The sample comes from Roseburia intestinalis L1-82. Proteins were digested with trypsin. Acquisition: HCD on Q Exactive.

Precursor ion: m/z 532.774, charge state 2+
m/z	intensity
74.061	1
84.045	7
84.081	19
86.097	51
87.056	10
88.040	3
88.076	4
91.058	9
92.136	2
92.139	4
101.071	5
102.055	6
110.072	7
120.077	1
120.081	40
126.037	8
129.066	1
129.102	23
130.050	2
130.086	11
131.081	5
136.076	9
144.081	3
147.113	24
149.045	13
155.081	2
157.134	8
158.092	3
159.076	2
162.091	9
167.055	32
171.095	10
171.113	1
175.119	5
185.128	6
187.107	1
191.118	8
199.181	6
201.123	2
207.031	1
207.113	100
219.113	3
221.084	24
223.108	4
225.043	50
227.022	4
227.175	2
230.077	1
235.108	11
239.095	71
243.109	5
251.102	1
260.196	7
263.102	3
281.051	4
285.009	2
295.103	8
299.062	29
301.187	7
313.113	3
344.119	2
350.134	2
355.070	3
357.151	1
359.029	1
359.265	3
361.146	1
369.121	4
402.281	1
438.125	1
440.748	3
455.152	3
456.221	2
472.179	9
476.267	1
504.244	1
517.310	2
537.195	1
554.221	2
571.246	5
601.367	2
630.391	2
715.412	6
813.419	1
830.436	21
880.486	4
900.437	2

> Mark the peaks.
immonium Q-NH3 (84.045), immonium K-NH3 (84.081), immonium L/I (86.097), immonium N (87.056), immonium D (88.040), immonium Q (101.071), immonium F (120.081), y1-H2O (129.102), y1-NH3 (130.086), y1 (147.113), a2 (207.113), b2 (235.108), y2 (260.196), y5^2+ (301.187), int. DNN (344.119), b3 (350.134), int. NNQ (357.151), y3 (359.265), int. NNQV (456.221), int. DNNQ (472.179), y5 (601.367), y6 (715.412), y7 (830.436)

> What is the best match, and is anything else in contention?
SFDNNQVLK [near certain]
Further peaks fit a co-eluting peptide: LASYLDKVR/2 at m/z 532.81, with y1 (175.119), b2 (185.128), y3 (402.281), y4 (517.310), y5 (630.391), y7 (880.486)